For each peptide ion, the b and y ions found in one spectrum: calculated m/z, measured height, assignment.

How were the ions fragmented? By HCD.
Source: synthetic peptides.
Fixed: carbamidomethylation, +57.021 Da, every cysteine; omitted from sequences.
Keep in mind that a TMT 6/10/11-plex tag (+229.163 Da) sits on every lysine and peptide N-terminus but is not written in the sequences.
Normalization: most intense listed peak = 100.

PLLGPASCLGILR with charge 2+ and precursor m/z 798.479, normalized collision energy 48
175.12 81 y1
288.20 12 y2
327.22 15 b1
401.29 5 y3
440.31 100 b2
458.31 14 y4
553.39 42 b3
571.39 11 y5
610.41 62 b4
707.47 2 b5
731.42 6 y6
778.50 11 b6
818.46 4 y7
865.53 10 b7
889.49 2 y8
986.55 7 y9
1025.57 9 b8
1043.57 14 y10
1138.65 3 b9
1156.65 6 y11
1195.67 2 b10
1269.73 2 y12

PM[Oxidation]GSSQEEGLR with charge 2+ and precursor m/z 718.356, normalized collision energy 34
175.12 67 y1
345.22 100 y3
474.27 67 y4
962.45 67 y9
1091.49 33 b8

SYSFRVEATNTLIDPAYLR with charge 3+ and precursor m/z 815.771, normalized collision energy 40
175.12 21 y1
288.20 3 y2
317.20 4 b1
435.74 4 b5^2+
451.27 2 y3
480.27 3 b2
522.30 1 y4
549.79 5 b7^2+
567.30 5 b3
585.31 2 b8^2+
619.36 100 y5
635.84 3 b9^2+
692.86 9 b10^2+
714.37 3 b4
734.38 8 y6
743.38 13 b11^2+
799.92 8 b12^2+
847.47 3 y7
856.46 3 b13^2+
870.47 1 b5
913.98 20 b14^2+
960.55 2 y8
962.50 1 b15^2+
1061.60 1 y9
1098.58 1 b7
1175.64 1 y10
1276.69 1 y11
1347.73 2 y12
1476.77 1 y13
1485.75 1 b11
1598.84 2 b12

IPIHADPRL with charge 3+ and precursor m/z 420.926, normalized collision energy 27
132.10 1 y1
343.25 18 b1
345.73 21 b4^2+
354.69 9 y6^2+
381.25 6 b5^2+
385.26 100 y3
438.76 89 b6^2+
440.31 4 b2
459.76 1 y8^2+
500.28 2 y4
553.39 45 b3
571.32 9 y5
708.38 4 y6

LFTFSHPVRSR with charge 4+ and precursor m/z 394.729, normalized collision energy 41
175.12 21 y1
251.15 2 y6^3+
259.16 1 y4^2+
262.15 6 y2
307.69 33 y5^2+
343.25 100 b1
376.22 8 y6^2+
418.25 1 y3
419.74 10 y7^2+
490.32 35 b2
493.27 5 y8^2+
517.32 2 y4
543.79 1 y9^2+
591.37 12 b3
614.37 21 y5
738.44 2 b4